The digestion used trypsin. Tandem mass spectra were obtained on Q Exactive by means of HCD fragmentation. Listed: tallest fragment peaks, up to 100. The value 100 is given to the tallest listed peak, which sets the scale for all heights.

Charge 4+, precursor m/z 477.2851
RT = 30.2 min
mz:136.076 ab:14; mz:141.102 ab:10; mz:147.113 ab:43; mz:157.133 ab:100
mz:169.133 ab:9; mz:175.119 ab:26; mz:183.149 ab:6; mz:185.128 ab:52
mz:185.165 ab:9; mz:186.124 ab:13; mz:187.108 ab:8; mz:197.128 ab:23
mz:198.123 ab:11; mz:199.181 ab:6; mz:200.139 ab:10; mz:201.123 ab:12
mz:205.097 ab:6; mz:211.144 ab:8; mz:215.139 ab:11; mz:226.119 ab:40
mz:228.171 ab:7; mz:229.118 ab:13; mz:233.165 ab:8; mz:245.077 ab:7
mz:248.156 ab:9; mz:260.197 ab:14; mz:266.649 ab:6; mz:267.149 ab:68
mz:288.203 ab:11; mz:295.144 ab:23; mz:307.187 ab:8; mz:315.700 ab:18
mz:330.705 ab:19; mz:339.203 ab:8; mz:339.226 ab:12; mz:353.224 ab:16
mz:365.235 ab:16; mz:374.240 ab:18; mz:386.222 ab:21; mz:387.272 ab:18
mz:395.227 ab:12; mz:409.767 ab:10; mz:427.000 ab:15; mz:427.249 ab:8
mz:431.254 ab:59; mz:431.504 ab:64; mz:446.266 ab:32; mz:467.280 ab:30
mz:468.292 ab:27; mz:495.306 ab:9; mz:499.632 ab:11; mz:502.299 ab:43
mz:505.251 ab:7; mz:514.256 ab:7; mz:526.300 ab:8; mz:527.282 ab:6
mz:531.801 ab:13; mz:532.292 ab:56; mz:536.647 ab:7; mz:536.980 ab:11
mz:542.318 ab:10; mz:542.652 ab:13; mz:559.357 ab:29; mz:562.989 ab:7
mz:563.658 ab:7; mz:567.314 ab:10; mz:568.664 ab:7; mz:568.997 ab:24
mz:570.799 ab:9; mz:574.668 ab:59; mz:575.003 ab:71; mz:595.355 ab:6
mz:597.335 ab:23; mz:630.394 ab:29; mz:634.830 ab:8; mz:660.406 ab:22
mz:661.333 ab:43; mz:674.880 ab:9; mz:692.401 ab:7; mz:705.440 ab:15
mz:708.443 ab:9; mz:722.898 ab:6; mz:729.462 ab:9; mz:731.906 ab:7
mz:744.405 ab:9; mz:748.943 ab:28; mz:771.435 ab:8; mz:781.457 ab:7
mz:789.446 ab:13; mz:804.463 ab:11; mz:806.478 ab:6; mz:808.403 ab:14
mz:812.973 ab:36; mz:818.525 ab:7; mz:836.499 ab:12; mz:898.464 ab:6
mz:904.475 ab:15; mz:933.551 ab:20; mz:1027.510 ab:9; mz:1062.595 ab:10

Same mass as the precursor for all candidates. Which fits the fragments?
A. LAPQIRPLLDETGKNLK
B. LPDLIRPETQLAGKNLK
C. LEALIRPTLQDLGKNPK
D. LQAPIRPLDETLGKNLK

A, LAPQIRPLLDETGKNLK.

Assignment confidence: 0.99
Matched peaks: y1 +K 147.11, y2 +L 260.20, y3 +N 374.24, y5 +GK 559.36, y6 +T 660.41, y6(2+) 330.71, y7 +E 789.45, y7(2+) 395.23, y8 +D 904.48, y12(2+) 692.40, y13(2+) +I 748.94, y13(3+) 499.63, y14(2+) +Q 812.97, y14(3+) 542.32, y15(3+) +P 574.67, y15(4+) 431.25, b2 +LA 185.13, y7-18 771.44, y7-18(2+) 386.22, y14-17(2+) 804.46, a2 157.13, internal PQI 339.20, internal PQIR 495.31, internal PQIRPL 705.44, y15(4+) isotope 431.50, y14(3+) isotope 542.65, y15(3+) isotope 575.00